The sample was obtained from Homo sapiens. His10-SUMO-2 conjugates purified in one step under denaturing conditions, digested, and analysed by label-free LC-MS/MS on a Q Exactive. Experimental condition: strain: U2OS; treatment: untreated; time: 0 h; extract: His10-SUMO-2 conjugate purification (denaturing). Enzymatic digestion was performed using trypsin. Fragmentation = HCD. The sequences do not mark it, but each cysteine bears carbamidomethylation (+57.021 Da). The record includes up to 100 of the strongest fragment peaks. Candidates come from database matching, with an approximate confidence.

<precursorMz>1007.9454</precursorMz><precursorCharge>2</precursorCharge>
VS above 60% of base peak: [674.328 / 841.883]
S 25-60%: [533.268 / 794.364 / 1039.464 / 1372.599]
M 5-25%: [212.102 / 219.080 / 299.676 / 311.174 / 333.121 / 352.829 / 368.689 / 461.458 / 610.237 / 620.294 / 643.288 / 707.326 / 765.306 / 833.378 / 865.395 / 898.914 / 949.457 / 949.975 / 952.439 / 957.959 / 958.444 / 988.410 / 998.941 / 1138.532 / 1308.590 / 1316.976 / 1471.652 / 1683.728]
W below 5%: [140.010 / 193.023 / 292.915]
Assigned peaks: 533.27 = y(5); 620.29 = y(6) +S; 707.33 = y(7) +S; 794.36 = y(8) +S; 865.40 = y(9) +A; 952.44 = y(10) +S; 1039.46 = y(11) +S; 1138.53 = y(12) +V; 1372.60 = y(14) +SM(ox); 1471.65 = y(15) +V; 841.88 = y(17)^2+ +PN; 898.91 = y(18)^2+ +N; 219.08 = b(2) +SM; 333.12 = b(3) +N; 643.29 = b(6) +PNV; 833.38 = y(17)-NH3^2+; 998.94 = precursor-H2O^2+; 212.10 = int NP
Assignment: SMNPNVSM(ox)VSSASSSPSSSR (confidence 0.99)
Modified residues: oxidation on M8 | Molecular formula: C77H131N25O34S2 | Precursor error: +1.5 ppm | Taxon: Homo sapiens | Observed mass: 2013.876 Da | Order not shown by the fragments: S1-M2, P4-N5, S7-M8, P16-R20